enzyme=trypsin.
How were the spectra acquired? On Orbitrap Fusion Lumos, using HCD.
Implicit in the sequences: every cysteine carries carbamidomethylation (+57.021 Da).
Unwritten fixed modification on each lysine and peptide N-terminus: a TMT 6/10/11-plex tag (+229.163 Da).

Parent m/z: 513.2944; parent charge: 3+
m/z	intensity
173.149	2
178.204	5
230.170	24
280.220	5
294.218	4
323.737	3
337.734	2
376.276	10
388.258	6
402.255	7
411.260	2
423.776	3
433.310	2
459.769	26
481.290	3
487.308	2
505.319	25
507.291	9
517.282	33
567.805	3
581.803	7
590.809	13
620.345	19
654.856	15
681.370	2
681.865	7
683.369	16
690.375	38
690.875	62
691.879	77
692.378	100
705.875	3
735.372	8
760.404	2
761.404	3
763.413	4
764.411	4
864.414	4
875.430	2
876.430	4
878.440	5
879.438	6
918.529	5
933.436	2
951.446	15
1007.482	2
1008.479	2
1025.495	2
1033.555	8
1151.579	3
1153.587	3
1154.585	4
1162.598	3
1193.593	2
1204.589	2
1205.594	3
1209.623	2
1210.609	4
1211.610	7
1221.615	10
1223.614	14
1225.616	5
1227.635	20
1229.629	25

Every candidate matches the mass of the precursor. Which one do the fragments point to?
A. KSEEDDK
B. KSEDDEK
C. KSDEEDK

Best fit: B

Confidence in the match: very strong
Peak identities:
ion	m/z
whole tag	230.170
b1^2	294.218
b2^2	337.734
y1	376.276
b3^2	402.255
b4^2	459.769
y2-18	487.308
y2	505.319
p-18^3	507.291
b5^2	517.282
b6^2	581.803
y3	620.345
y4	735.372
y5	864.414
b4	918.529
y6-18	933.436
y6	951.446
b5	1033.555
b6	1162.598